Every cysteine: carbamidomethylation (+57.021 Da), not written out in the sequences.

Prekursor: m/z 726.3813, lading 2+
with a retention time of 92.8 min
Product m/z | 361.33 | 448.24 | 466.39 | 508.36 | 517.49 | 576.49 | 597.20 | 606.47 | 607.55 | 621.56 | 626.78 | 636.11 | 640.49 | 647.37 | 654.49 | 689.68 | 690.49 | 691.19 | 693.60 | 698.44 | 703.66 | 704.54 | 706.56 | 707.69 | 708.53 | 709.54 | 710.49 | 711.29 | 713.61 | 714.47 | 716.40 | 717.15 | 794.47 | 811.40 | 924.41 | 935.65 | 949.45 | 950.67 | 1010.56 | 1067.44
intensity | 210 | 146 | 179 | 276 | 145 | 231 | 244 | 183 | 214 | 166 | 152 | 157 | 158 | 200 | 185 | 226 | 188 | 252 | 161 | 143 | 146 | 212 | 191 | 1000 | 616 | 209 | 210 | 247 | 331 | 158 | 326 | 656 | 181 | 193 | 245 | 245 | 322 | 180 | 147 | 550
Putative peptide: GTLIGSEFAQLGMK (prob. 90%)
Calculated monoisotopic mass: 1450.7490 Da
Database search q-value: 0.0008
Organism: Saccharomyces cerevisiae
Peak identities:
  448.24 y4
  576.49 y5
  640.49 b7-H2O
  647.37 y6
  717.15 parent-H2O^2
  794.47 y7
  1010.56 y9
  1067.44 y10

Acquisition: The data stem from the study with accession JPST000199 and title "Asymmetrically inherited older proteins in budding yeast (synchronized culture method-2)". Taxon: Saccharomyces cerevisiae. Recorded for this sample: run type: fraction series; material: daughter cells; time: one synchronized cell cycle from virgin G1 cells; fraction: 11. The proteins had been digested by trypsin. Recorded on LTQ Orbitrap. Expect fragment mass errors of up to 0.5 m/z.